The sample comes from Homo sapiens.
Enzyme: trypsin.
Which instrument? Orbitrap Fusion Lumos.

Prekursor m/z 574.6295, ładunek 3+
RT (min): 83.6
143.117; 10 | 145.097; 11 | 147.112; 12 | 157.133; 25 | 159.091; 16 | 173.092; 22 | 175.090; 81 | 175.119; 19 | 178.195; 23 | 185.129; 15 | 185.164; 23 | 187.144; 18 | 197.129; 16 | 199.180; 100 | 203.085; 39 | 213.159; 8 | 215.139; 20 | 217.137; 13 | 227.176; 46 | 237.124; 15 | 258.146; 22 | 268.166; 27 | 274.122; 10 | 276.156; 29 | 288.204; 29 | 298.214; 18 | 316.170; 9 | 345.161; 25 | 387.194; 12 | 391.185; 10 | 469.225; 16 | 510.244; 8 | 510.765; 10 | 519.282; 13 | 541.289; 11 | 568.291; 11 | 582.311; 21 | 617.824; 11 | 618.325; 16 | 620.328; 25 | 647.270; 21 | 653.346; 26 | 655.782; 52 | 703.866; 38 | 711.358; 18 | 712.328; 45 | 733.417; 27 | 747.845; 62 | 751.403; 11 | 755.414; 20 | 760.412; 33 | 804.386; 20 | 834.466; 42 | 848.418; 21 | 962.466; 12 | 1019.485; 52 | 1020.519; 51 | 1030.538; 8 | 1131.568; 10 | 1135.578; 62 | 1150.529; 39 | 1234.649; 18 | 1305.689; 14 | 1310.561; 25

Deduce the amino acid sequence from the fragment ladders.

Precursor m/z 574.6295, charge 3+, neutral mass 1720.867 Da.

The y ladder begins at 19.018 (water plus a proton) and is read from the C-terminus:
y1 147.112: +128.094 = K
y2 276.156: +129.044 = E
y3 391.185: +115.029 = D
y4 519.282: +128.097 = K
y5 620.328: +101.046 = T
y6 733.417: +113.089 = L/I
y7 834.466: +101.049 = T
y9 1135.578: +301.112 = a gap that fits D + W (order open)
y10 1234.649: +99.071 = V
y11 1305.689: +71.040 = A
Step from the final y ion to the whole peptide (MH+): 416.18 = unidentified residues

The b-ion series, read from the N-terminus, with a start of 1.007 (one proton):
b2 203.085: +202.078 = a gap that fits A + M, or D + S, or T + T (order open)
b3 316.170: +113.085 = L/I

b 316.170 plus y 1305.689 differs from the neutral mass plus two protons by 101.02 = T

These steps get as far as {202.078}LTAV{301.112}TLTKDEK, leaving the gaps open. Mass does not tell L from I, so L stands for either.

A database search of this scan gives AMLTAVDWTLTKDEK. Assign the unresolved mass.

202.078 Da is AM, whose residues add up to 202.078.
301.112 Da is DW, whose residues add up to 301.106.
The whole peptide comes to 1720.871 Da, against 1720.867 measured.

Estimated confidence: 99%
Ions assigned:
  147.112 y_1
  276.156 y_2
  391.185 y_3
  519.282 y_4
  620.328 y_5
  733.417 y_6
  834.466 y_7
  1020.519 y_8
  510.765 y_8 2+
  1135.578 y_9
  568.291 y_9 2+
  1234.649 y_10
  617.824 y_10 2+
  1305.689 y_11
  653.346 y_11 2+
  703.866 y_12 2+
  760.412 y_13 2+
  203.085 b_2
  316.170 b_3
  258.146 y_2-H2O
  751.403 y_13-H2O 2+
  175.090 a_2
  387.194 internal TAVD
  159.091 W immonium
  618.325 y_10 2+ M+1
Probably mixed in: ILALC(cam)MGNHELYMR, charge 3, m/z 574.28; its peaks: y_1 175.119, b_2 227.176, b_3 298.214, y_3 469.225, y_4 582.311, y_5 711.358, y_6 848.418, y_8 1019.485, y_9 1150.529, y_10 1310.561